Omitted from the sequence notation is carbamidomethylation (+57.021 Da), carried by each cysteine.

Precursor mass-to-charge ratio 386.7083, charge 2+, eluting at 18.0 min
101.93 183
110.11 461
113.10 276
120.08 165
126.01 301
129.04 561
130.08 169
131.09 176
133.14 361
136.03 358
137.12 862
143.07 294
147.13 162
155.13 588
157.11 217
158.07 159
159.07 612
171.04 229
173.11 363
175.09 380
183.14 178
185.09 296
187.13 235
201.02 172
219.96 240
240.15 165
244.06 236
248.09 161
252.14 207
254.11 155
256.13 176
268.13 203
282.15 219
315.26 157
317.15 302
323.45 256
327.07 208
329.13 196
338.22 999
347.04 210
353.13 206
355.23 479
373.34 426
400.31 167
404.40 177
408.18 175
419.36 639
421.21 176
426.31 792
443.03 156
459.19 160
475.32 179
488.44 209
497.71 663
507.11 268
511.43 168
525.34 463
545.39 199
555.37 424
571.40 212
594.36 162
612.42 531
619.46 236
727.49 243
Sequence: CSVASIK[+8.0142], secure
Mods: a heavy SILAC label on K7
Elemental formula: C25[13C]6H57N7[15N]2O11S
Precursor mass error: -2.6 ppm
Bonds covered: 6 of 6
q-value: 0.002
Organism: Homo sapiens
Precursor neutral mass: 771.402 Da
Order not shown by the fragments: none
Annotated peaks: [(133.14, "a1"), (137.12, "y1-H2O"), (155.13, "y1"), (248.09, "b2"), (268.13, "y2"), (329.13, "b3-H2O"), (347.04, "b3"), (355.23, "y3"), (426.31, "y4"), (525.34, "y5"), (594.36, "y6-H2O"), (612.42, "y6")]

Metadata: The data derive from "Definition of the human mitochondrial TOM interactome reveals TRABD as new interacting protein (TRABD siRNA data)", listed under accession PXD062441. Sample origin: Homo sapiens. The study maps the human mitochondrial TOM complex interactome and identifies TRABD as a new interactor. In this dataset, HEK293 cells were treated with TRABD siRNA or non-targeting siRNA, SILAC labelled, and lysates were mixed to measure the effect of TRABD knockdown on the cellular proteome, in four biological replicates with a label switch. Conditions of this sample: strain: HEK293 Flp-In T-REx; material: whole cell lysate; medium: SILAC DMEM high glucose with 10% dialyzed FBS; time: 72 h after siRNA transfection; silac mix: TRABD siRNA versus non-targeting siRNA. Enzyme: trypsin. Tandem mass spectra were obtained on Orbitrap Ascend by means of HCD fragmentation. Expect fragment mass errors of up to 0.5 m/z.